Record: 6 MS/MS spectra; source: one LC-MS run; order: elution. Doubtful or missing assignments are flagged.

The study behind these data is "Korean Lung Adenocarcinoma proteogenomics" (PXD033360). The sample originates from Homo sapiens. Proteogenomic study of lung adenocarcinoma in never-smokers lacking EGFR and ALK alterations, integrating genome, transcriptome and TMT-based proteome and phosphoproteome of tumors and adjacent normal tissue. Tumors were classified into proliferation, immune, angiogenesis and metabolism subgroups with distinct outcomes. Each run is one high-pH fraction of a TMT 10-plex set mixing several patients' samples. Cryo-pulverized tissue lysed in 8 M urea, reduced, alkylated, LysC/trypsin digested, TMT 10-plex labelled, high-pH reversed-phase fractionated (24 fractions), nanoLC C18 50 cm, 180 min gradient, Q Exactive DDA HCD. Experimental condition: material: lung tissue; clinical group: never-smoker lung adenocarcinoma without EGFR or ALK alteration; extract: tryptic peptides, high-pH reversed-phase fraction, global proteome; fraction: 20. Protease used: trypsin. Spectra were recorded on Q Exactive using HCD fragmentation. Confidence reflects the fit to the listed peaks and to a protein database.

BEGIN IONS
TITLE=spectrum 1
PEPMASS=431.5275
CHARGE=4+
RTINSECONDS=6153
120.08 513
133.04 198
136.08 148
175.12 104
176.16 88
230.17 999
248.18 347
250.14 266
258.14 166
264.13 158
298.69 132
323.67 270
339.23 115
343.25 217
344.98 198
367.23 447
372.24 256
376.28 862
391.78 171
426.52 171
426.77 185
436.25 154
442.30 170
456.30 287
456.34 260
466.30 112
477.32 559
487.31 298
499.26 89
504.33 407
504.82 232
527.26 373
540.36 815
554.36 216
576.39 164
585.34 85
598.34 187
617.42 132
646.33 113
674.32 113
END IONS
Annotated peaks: 230.17 intact tag, 298.69 y3-18(2+), 343.25 b1, 376.28 y1, 391.78 b5(2+), 426.52 p-18(4+), 426.77 p-17(4+), 456.30 b6(2+), 456.34 b2, 477.32 y2, 504.82 b7(2+), 554.36 b8(2+)
Putative IDs:
1. [TMT6plex]-LIVAREPVHTK[TMT6plex] selected as M+2 | confident, 99%
Chemical formula: C73[13C]8H139N19[15N]2O19; Monoisotopic mass: 1720.0765 Da; Intensity explained: 40%

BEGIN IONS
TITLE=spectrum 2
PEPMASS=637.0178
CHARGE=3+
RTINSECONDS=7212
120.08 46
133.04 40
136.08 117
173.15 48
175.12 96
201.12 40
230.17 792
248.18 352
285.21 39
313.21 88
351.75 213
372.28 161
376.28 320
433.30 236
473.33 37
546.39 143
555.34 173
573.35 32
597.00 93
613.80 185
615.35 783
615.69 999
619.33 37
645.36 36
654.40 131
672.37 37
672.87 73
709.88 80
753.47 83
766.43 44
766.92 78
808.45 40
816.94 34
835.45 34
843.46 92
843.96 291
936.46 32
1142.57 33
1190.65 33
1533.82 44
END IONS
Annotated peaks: 133.04 immonium C(cam), 230.17 intact tag, 351.75 y4(2+), 376.28 y1, 433.30 y2, 546.39 y3, 555.34 b3-64, 615.35 p-64(3+), 615.69 p-64(3+) M+1, 619.33 b3, 645.36 y9(2+), 654.40 b4-64, 709.88 y10(2+), 753.47 b5-64, 766.43 y11(2+), 766.92 y11(2+) M+1, 1142.57 b8-64, 1190.65 y8
Putative IDs:
1. [TMT6plex]-M[Oxidation]IEVVC[Carbamidomethyl]NDRLGK[TMT6plex] selected as M+1 | confident, 99%
Chemical formula: C75[13C]8H144N20[15N]2O24S2; Monoisotopic mass: 1907.0374 Da; Intensity explained: 68%

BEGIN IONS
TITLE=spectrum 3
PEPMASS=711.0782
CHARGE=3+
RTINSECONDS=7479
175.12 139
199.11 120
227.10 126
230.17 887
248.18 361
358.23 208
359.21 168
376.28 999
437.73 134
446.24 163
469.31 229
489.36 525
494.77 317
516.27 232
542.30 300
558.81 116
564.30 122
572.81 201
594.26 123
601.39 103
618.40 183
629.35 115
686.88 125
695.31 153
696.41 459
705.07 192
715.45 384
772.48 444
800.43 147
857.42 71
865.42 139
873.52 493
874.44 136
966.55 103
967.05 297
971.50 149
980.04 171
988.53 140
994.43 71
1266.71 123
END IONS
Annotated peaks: 230.17 intact tag, 358.23 y4(2+), 359.21 b1, 376.28 y1, 437.73 b5(2+), 489.36 y2, 618.40 y3, 715.45 y4, 772.48 y5, 857.42 b5-17, 873.52 y6, 874.44 b5
Putative IDs:
1. [TMT6plex]-ETREERIITGPEIK[TMT6plex] selected as M+2 | probable, 90%
Chemical formula: C87[13C]8H163N23[15N]2O29; Monoisotopic mass: 2128.2258 Da; Intensity explained: 48%

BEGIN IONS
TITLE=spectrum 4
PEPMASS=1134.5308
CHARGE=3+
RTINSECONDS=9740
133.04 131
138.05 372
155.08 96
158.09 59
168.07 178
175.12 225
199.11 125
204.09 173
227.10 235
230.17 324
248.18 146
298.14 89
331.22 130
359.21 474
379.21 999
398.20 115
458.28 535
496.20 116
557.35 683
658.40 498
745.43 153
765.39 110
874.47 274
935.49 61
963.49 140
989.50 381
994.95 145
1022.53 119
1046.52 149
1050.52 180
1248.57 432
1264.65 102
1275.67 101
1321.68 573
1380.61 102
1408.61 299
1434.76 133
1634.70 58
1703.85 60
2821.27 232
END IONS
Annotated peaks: 133.04 immonium C(cam), 158.09 y1-17, 175.12 y1, 199.11 internal PE-28, 227.10 internal PE, 230.17 intact tag, 298.14 internal PEA, 331.22 a1, 359.21 b1, 379.21 y3, 458.28 b2, 557.35 b3, 658.40 b4, 745.43 b5, 765.39 y7, 874.47 b6, 935.49 y9, 989.50 b7, 1046.52 b8, 1050.52 y10, 1248.57 b10, 1264.65 y12, 1321.68 y13, 1380.61 a11, 1408.61 b11, 1434.76 y14, 1634.70 b13, 1703.85 y17-64
Putative IDs:
1. [TMT6plex]-EVVTSEDGSDC[Carbamidomethyl]PEAM[Oxidation]DLGTLS[Formyl]GIGTLDGFR | possible, 60%
2. [TMT6plex]-EVVTSEDGSDC[Carbamidomethyl]PEAM[Oxidation]DLGT[Formyl]LSGIGTLDGFR | unlikely, 20%
Same sequence; the site is what is uncertain.

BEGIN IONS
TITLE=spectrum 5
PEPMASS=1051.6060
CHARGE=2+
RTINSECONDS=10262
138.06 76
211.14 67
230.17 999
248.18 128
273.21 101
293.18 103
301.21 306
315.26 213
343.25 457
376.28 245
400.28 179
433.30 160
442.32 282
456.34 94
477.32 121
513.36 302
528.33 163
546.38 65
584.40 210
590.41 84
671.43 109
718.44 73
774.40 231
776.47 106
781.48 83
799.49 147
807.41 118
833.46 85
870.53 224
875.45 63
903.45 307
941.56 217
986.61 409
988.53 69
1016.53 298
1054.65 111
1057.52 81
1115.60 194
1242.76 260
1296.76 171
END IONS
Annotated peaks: 230.17 intact tag, 273.21 a1, 301.21 b1, 376.28 y1, 400.28 b2, 477.32 y2, 528.33 b3, 590.41 y3, 774.40 b5, 776.47 y5, 875.45 a6, 903.45 b6, 986.61 y7, 988.53 a7, 1016.53 b7, 1115.60 b8
Putative IDs:
1. [TMT6plex]-AVQMDELVPLGELTK[TMT6plex] selected as M+1 | confident, 99%
Chemical formula: C88[13C]8H163N19[15N]2O28S; Monoisotopic mass: 2100.1906 Da; Intensity explained: 50%

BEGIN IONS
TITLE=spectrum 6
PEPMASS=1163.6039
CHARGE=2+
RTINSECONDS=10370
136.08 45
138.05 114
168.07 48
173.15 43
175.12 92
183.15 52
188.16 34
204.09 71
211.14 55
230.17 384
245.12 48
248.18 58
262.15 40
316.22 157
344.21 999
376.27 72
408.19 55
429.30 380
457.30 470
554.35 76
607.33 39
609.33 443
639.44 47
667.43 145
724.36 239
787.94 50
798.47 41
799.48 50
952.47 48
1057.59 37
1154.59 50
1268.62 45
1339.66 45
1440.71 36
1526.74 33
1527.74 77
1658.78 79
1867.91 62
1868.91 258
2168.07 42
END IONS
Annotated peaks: 136.08 immonium Y, 175.12 y1, 183.15 internal LP-28, 211.14 internal LP, 230.17 intact tag, 245.12 y2-17, 262.15 y2, 316.22 a1, 344.21 b1, 408.19 y3-17, 429.30 a2, 457.30 b2, 554.35 b3, 609.33 y5, 639.44 a4, 667.43 b4, 724.36 y6, 798.47 b5, 799.48 b5 M+1, 952.47 y8, 1057.59 b8, 1526.74 y14, 1527.74 y14 M+1, 1867.91 y17, 1868.91 y17 M+1
Putative IDs:
1. [TMT6plex]-NLPIMSTASVEIDDALYSR selected as M+2 | confident, 99%
Chemical formula: C98[13C]4H167N24[15N]O34S; Monoisotopic mass: 2323.1933 Da; Intensity explained: 84%